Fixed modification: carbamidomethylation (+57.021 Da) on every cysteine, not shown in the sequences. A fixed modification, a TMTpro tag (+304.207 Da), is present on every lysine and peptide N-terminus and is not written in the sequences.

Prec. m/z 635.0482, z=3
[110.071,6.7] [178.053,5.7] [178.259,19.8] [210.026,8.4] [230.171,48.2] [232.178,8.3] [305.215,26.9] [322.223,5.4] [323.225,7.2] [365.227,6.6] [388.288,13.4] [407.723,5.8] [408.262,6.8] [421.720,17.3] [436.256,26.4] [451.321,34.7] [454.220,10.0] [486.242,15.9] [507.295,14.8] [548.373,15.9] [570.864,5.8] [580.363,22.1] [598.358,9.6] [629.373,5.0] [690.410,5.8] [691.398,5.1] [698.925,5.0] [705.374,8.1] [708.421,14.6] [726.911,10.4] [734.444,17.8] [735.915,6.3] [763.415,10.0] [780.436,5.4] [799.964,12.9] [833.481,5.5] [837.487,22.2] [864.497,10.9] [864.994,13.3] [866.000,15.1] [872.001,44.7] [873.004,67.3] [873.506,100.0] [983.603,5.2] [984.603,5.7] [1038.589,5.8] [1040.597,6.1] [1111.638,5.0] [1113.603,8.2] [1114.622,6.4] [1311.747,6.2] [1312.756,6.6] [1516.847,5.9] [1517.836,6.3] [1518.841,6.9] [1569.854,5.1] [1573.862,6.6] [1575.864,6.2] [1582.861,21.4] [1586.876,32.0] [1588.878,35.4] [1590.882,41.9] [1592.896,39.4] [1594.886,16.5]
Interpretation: MAQQKQEK 99%
Elemental formula: C64[13C]21H146N16[15N]6O23S | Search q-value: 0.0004 | Organism: Mus musculus | Residues the ladder does not order: none
Explained peaks:
m/z 451.321: y_1
m/z 305.215: intact tag
m/z 436.256: b_1
m/z 580.363: y_2
m/z 734.444: y_7++
m/z 507.295: b_2
m/z 708.421: y_3
m/z 726.911: b_7++
m/z 763.415: b_4
m/z 598.358: b_5++
m/z 408.262: a_1
m/z 570.864: y_4++
m/z 690.410: y_3-H2O
m/z 691.398: y_3-NH3
m/z 629.373: parent-NH3+++
m/z 698.925: y_6++

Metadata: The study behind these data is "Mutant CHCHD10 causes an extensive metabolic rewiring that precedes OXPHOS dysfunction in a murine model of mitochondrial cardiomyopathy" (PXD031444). Species of origin: Mus musculus. Conditions of this sample: material: heart. Proteolytic enzyme: trypsin. Acquired on Orbitrap Fusion Lumos with HCD.